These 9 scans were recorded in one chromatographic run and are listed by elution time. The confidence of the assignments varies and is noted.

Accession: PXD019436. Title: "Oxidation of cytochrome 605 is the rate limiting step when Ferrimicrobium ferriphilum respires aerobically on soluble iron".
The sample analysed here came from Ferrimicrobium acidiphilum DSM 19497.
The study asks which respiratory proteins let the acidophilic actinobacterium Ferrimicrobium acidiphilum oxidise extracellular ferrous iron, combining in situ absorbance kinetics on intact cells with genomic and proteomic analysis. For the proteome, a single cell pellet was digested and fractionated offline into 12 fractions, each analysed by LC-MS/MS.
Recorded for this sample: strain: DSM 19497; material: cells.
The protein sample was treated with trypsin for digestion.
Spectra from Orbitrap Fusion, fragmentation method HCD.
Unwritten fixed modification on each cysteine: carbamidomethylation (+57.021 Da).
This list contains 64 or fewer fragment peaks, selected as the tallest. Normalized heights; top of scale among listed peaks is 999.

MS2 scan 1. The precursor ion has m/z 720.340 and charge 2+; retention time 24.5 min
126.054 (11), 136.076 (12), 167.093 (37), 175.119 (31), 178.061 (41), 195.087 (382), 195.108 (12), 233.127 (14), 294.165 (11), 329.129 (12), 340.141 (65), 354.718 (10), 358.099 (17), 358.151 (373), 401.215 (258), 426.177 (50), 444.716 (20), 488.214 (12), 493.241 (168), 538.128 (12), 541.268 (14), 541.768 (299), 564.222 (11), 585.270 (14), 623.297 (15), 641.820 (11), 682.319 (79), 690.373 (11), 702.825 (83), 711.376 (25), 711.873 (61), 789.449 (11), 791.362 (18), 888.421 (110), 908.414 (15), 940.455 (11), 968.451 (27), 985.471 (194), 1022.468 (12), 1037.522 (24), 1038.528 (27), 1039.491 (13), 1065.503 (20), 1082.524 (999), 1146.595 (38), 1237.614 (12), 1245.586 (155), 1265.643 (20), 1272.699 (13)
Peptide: GHYPPPAGFDPER
Match confidence: 0.99
Not ruled out: none found
Elemental formula: C66H90N18O19 | Species: Ferrimicrobium acidiphilum | Residues whose order the peaks leave open: G1-H2, A7-D10, P11-E12
Marked peaks:
126.054 11 n/a
136.076 12 imm Y
167.093 37 a2
175.119 31 y1
178.061 41 n/a
195.087 382 b2
195.108 12 n/a
233.127 14 n/a
294.165 11 n/a
329.129 12 n/a
340.141 65 b3-H2O
354.718 10 n/a
358.099 17 n/a
358.151 373 b3
401.215 258 y3
426.177 50 n/a
444.716 20 y8^2
488.214 12 int. PAGFD
493.241 168 y9^2
538.128 12 n/a
541.268 14 n/a
541.768 299 y10^2
564.222 11 n/a
585.270 14 int. PPAGFD
623.297 15 y11^2
641.820 11 n/a
682.319 79 n/a
690.373 11 n/a
702.825 83 n/a
711.376 25 n/a
711.873 61 n/a
789.449 11 n/a
791.362 18 y7
888.421 110 y8
908.414 15 n/a
940.455 11 n/a
968.451 27 y9-NH3
985.471 194 y9
1022.468 12 n/a
1037.522 24 n/a
1038.528 27 n/a
1039.491 13 n/a
1065.503 20 y10-NH3
1082.524 999 y10
1146.595 38 n/a
1237.614 12 n/a
1245.586 155 y11
1265.643 20 n/a
1272.699 13 n/a

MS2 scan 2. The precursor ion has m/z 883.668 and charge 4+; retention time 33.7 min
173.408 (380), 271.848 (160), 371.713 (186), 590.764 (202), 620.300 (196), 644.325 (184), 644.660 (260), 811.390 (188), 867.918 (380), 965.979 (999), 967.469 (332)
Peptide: YEIDHPTSATTAADQPVIGTTWHTAIGFDACGK
Match confidence: 0.60
Not ruled out: something unlisted, 0.40
Marked peaks:
173.408 380 n/a
271.848 160 n/a
371.713 186 n/a
590.764 202 n/a
620.300 196 n/a
644.325 184 y18^3
644.660 260 y18^3+i
811.390 188 y15^2
867.918 380 y16^2
965.979 999 y18^2
967.469 332 n/a

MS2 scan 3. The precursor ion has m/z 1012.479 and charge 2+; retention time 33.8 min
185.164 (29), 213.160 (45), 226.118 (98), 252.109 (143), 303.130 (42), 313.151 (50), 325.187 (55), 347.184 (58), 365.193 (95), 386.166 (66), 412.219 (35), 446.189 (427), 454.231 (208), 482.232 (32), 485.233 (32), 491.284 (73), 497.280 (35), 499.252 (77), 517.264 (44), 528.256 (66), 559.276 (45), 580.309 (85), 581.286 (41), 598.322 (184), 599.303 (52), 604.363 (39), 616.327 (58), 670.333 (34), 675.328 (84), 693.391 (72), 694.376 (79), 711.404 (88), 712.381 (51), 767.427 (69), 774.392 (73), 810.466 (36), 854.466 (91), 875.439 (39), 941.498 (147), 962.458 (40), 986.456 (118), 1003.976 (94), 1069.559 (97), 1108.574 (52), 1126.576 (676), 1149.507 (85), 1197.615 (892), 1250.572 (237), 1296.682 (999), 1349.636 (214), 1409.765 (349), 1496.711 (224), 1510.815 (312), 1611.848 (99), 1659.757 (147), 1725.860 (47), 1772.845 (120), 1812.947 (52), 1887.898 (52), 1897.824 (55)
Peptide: HNLYFVTYSSSNTSTFR
Match confidence: 0.90
Not ruled out: none found
Elemental formula: C91H130N24O29 | Species: Ferrimicrobium acidiphilum | Residues whose order the peaks leave open: H1-N2, S9-R17
Marked peaks:
185.164 29 n/a
213.160 45 n/a
226.118 98 n/a
252.109 143 b2
303.130 42 int. SNT
313.151 50 n/a
325.187 55 n/a
347.184 58 b3-H2O
365.193 95 b3
386.166 66 n/a
412.219 35 n/a
446.189 427 n/a
454.231 208 n/a
482.232 32 n/a
485.233 32 n/a
491.284 73 n/a
497.280 35 n/a
499.252 77 n/a
517.264 44 n/a
528.256 66 b4
559.276 45 n/a
580.309 85 n/a
581.286 41 n/a
598.322 184 n/a
599.303 52 n/a
604.363 39 n/a
616.327 58 n/a
670.333 34 n/a
675.328 84 b5
693.391 72 n/a
694.376 79 n/a
711.404 88 n/a
712.381 51 n/a
767.427 69 n/a
774.392 73 b6
810.466 36 n/a
854.466 91 n/a
875.439 39 b7
941.498 147 n/a
962.458 40 n/a
986.456 118 y9
1003.976 94 prec-NH3^2
1069.559 97 n/a
1108.574 52 n/a
1126.576 676 n/a
1149.507 85 y10
1197.615 892 n/a
1250.572 237 y11
1296.682 999 n/a
1349.636 214 y12
1409.765 349 n/a
1496.711 224 y13
1510.815 312 n/a
1611.848 99 n/a
1659.757 147 y14
1725.860 47 n/a
1772.845 120 y15
1812.947 52 n/a
1887.898 52 n/a
1897.824 55 n/a
Another precursor seems to contribute: IVSNTTIVAGQSSYLSSVAK (2+, m/z 1013.05): 213.160: b2 | 491.284: y5 | 604.363: y6 | 616.327: b6 | 767.427: y7 | 854.466: y8 | 941.498: y9 | 1126.576: y11 | 1197.615: y12 | 1296.682: y13 | 1409.765: y14 | 1510.815: y15 | 1611.848: y16

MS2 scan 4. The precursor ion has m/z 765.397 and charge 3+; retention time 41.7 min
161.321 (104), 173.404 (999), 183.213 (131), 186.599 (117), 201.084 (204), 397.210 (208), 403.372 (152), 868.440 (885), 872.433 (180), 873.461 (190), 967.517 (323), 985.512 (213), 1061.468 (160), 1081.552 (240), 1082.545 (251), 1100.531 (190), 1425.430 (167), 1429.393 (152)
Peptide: AESTGEIIALDINVGDTVVYSK
Match confidence: 0.90
Not ruled out: none found
Elemental formula: C100H164N24O37 | Species: Ferrimicrobium acidiphilum | Residues whose order the peaks leave open: A1-E2, S3-A9, G15-V19, Y20-K22
Marked peaks:
161.321 104 n/a
173.404 999 n/a
183.213 131 n/a
186.599 117 n/a
201.084 204 b2
397.210 208 y3
403.372 152 n/a
868.440 885 y8
872.433 180 b9
873.461 190 n/a
967.517 323 y9
985.512 213 b10
1061.468 160 n/a
1081.552 240 y10
1082.545 251 b11-H2O
1100.531 190 b11
1425.430 167 n/a
1429.393 152 n/a

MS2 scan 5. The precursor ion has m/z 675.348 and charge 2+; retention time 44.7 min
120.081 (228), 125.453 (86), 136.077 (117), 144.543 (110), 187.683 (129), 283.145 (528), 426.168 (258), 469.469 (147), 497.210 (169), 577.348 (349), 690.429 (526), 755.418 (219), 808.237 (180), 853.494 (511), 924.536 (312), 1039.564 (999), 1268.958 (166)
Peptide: FYDAYLAIFAR
Match confidence: 0.99
Not ruled out: none found
Elemental formula: C67H92N14O16 | Species: Ferrimicrobium acidiphilum | Residues whose order the peaks leave open: F1-Y2, A7-R11
Marked peaks:
120.081 228 imm F
125.453 86 n/a
136.077 117 imm Y
144.543 110 n/a
187.683 129 n/a
283.145 528 a2
426.168 258 b3
469.469 147 n/a
497.210 169 b4
577.348 349 y5
690.429 526 y6
755.418 219 n/a
808.237 180 n/a
853.494 511 y7
924.536 312 y8
1039.564 999 y9
1268.958 166 n/a

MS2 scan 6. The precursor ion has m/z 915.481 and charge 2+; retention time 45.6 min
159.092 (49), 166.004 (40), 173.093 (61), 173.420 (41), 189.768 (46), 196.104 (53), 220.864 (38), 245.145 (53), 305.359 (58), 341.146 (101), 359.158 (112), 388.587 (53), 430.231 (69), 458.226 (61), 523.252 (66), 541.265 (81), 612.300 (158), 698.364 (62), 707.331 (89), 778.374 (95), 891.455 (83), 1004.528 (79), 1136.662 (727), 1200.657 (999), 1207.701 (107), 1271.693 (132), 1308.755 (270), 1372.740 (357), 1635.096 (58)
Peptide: TAADVTAPVLLAAWAM(ox)GR
Match confidence: 0.99
Not ruled out: none found
Elemental formula: C81H132N22O24S | Species: Ferrimicrobium acidiphilum | Residues whose order the peaks leave open: T1-A2, A3-D4, P8-V9, A13-R18
Marked peaks:
159.092 49 imm W
166.004 40 n/a
173.093 61 b2
173.420 41 n/a
189.768 46 n/a
196.104 53 n/a
220.864 38 n/a
245.145 53 n/a
305.359 58 n/a
341.146 101 b4-H2O
359.158 112 b4
388.587 53 n/a
430.231 69 a5
458.226 61 b5
523.252 66 n/a
541.265 81 b6-H2O
612.300 158 b7-H2O
698.364 62 n/a
707.331 89 y6
778.374 95 y7
891.455 83 y8
1004.528 79 y9
1136.662 727 y11-CH4SO
1200.657 999 y11
1207.701 107 y12-CH4SO
1271.693 132 y12
1308.755 270 n/a
1372.740 357 y13
1635.096 58 n/a

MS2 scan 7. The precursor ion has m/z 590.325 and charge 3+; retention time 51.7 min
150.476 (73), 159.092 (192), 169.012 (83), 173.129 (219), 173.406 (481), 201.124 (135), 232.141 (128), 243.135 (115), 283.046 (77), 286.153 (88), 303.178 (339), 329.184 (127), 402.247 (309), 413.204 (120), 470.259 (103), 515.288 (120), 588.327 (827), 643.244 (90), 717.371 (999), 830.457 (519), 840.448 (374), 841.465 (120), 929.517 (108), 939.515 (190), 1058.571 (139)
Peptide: SLQVSPVEVLEWVAGR
Match confidence: 0.99
Not ruled out: none found
Elemental formula: C80H129N21O24 | Species: Ferrimicrobium acidiphilum | Residues whose order the peaks leave open: V4-S5, P6-V7, G15-R16
Marked peaks:
150.476 73 n/a
159.092 192 imm W
169.012 83 n/a
173.129 219 a2
173.406 481 n/a
201.124 135 b2
232.141 128 y2
243.135 115 int. LE
283.046 77 n/a
286.153 88 y3-NH3
303.178 339 y3
329.184 127 b3
402.247 309 y4
413.204 120 int. SPVE
470.259 103 n/a
515.288 120 b5
588.327 827 y5
643.244 90 n/a
717.371 999 y6
830.457 519 y7
840.448 374 b8
841.465 120 y15^2
929.517 108 y8
939.515 190 b9
1058.571 139 y9

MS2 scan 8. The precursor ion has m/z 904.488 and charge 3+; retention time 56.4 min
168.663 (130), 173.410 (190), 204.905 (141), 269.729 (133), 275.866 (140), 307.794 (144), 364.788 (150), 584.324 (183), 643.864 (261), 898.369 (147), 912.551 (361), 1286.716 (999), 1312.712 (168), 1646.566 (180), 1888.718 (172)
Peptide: DLLELATEDGVGVIPYNPIAGGLLSGK
Match confidence: 0.60
Not ruled out: something unlisted, 0.40
Marked peaks:
168.663 130 n/a
173.410 190 n/a
204.905 141 n/a
269.729 133 n/a
275.866 140 n/a
307.794 144 n/a
364.788 150 n/a
584.324 183 b5
643.864 261 y13^2
898.369 147 n/a
912.551 361 y10
1286.716 999 y13
1312.712 168 n/a
1646.566 180 n/a
1888.718 172 n/a

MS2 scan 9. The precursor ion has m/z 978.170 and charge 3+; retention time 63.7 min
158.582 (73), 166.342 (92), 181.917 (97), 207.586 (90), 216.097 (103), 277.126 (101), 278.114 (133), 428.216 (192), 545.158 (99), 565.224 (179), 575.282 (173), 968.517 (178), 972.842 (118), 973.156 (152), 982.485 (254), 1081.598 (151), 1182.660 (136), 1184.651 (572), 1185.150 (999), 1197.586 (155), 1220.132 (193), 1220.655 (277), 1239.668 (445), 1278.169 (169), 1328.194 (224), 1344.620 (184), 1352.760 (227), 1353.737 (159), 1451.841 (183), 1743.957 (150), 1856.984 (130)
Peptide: YNTDAPDSVLLYEVLGTLEDVLHLSR
Match confidence: 0.90
Not ruled out: none found
Elemental formula: C131H206N32O44 | Species: Ferrimicrobium acidiphilum | Residues whose order the peaks leave open: Y1-N2, T3-A5, P6-L10, Y12-E13, E19-R26
Marked peaks:
158.582 73 n/a
166.342 92 n/a
181.917 97 n/a
207.586 90 n/a
216.097 103 int. NT
277.126 101 n/a
278.114 133 b2
428.216 192 n/a
545.158 99 n/a
565.224 179 b5
575.282 173 n/a
968.517 178 y8
972.842 118 n/a
973.156 152 n/a
982.485 254 n/a
1081.598 151 y9
1182.660 136 y10
1184.651 572 y21^2
1185.150 999 y21^2+i
1197.586 155 n/a
1220.132 193 n/a
1220.655 277 n/a
1239.668 445 y11
1278.169 169 n/a
1328.194 224 y24^2
1344.620 184 n/a
1352.760 227 y12
1353.737 159 n/a
1451.841 183 y13
1743.957 150 y15
1856.984 130 y16